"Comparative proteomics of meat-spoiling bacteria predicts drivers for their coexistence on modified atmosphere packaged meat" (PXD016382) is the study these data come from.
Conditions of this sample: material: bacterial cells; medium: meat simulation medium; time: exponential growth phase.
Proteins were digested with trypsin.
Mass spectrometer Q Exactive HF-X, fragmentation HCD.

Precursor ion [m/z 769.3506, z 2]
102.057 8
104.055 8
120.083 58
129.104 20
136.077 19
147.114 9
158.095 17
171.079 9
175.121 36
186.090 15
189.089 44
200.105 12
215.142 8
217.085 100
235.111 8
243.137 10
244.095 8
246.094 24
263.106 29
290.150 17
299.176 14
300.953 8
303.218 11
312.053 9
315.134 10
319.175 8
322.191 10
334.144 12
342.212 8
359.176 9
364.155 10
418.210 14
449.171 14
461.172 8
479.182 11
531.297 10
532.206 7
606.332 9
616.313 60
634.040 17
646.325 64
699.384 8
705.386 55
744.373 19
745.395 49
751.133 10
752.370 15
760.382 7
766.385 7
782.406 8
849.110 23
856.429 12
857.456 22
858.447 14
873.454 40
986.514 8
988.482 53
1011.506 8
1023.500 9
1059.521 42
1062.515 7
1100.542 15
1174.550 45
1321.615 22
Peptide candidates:
- SEFDADQVS[Formyl]LQDR, 0.90
Molecular formula: C63H96N18O27
Theoretical neutral mass: 1536.6692 Da
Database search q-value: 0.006
Observed mass: 1536.687 Da
Residues whose order the peaks leave open: S1-E2
Peak annotations: 102.057 = imm. E; 120.083 = imm. F; 158.095 = y(1)-NH3+; 175.121 = y(1)+; 189.089 = a(2)+; 217.085 = b(2)+; 235.111 = internal FD-CO; 244.095 = internal DQ; 263.106 = internal FD; 290.150 = y(2)+; 315.134 = internal ADQ; 334.144 = internal FDA; 364.155 = b(3)+; 418.210 = y(3)+; 449.171 = internal FDAD; 461.172 = b(4)-H2O+; 479.182 = b(4)+; 531.297 = y(4)+; 532.206 = b(5)-H2O+; 646.325 = y(5)+; 745.395 = y(6)+; 856.429 = y(7)-NH3+; 873.454 = y(7)+; 988.482 = y(8)+; 1059.521 = y(9)+; 1174.550 = y(10)+; 1321.615 = y(11)+